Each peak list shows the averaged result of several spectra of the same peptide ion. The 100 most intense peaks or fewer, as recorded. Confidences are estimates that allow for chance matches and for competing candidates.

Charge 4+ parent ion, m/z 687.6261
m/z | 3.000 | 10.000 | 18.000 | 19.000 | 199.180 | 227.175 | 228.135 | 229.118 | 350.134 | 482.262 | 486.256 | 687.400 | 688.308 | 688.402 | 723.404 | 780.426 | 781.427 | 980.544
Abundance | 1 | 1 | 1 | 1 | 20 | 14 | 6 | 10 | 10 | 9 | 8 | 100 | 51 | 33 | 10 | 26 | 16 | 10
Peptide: LIVKGEATADAAQSDALLSLGGAITAYK
Match confidence: possible
Fragment ions:
| m/z | ion |
|---|---|
| 199.180 | a(2) |
| 227.175 | b(2) |
| 228.135 | int. LGG |
| 482.262 | y(4) |
| 723.404 | y(7) |
| 780.426 | y(8) |
| 781.427 | y(8) M+1 |
| 980.544 | y(10) |

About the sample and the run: Sample species: Escherichia coli. Fragmentation: HCD.